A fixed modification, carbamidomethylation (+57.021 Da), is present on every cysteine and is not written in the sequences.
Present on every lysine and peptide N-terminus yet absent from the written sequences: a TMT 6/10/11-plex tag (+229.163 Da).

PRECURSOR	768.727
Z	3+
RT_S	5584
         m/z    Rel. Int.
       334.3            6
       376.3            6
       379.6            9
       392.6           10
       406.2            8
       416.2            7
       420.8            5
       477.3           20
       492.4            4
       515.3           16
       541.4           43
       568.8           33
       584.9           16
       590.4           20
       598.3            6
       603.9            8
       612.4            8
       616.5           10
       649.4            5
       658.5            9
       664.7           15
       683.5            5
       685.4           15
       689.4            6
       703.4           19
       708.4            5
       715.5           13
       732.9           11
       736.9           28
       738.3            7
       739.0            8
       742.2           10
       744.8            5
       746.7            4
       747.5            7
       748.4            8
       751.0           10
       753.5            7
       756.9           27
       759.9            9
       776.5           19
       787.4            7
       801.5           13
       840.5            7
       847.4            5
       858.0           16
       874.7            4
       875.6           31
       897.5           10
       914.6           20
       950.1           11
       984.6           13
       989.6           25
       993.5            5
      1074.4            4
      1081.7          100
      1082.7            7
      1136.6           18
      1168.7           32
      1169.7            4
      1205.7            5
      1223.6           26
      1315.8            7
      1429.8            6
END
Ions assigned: y4 = 406.2, b2 = 416.2, y8++ = 420.8, y5 = 477.3, b3 = 515.3, y11++ = 541.4, b8++ = 568.8, y12++ = 584.9, y6 = 590.4, b4-H2O = 598.3, b9++ = 612.4, b4 = 616.5, y13-H2O++ = 649.4, y13++ = 658.5, y7-H2O = 685.4, y7 = 703.4, y14++ = 715.5, b12++ = 732.9, a5 = 748.4, b5 = 776.5, b13++ = 801.5, y8 = 840.5, b14++ = 858.0, b6 = 875.6, y9 = 897.5, b15++ = 914.6, b16++ = 950.1, y10 = 984.6, b7 = 989.6, b17++ = 993.5, y11 = 1081.7, y11 M+1 = 1082.7, b8 = 1136.6, y12 = 1168.7, y12 M+1 = 1169.7, b9-H2O = 1205.7, b9 = 1223.6, y13 = 1315.8, y14 = 1429.8
Proposed peptide: DAVTCVNFSPSGHLLASGSR
ID confidence: 99%
Other contenders: n/a
PTMs: only the fixed ones | Chemical formula: C95[13C]4H159N28[15N]O32S | Monoisotopic mass: 2303.1531 Da | Matched intensity: 75% | Bond coverage: 16 of 19 | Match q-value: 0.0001 | From protein: POC1 centriolar protein homolog A (POC1A, Q8NBT0) | Residues the ladder does not order: D1-A2, G18-R20

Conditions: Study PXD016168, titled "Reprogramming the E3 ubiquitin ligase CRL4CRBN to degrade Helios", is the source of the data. Sample organism: Homo sapiens. The sample: run type: fraction series; strain: Jurkat; material: cells; health: T-cell acute lymphoblastic leukemia cell line; time: 4 hours; tmt channels: vehicle (DMSO) x3, ALV1 1 µM, ALV2 1 µM; fraction: 17. Proteins were subjected to digestion with trypsin. These are CID spectra acquired on Orbitrap Fusion Lumos. The fragment scans are low resolution (about ±0.5 m/z).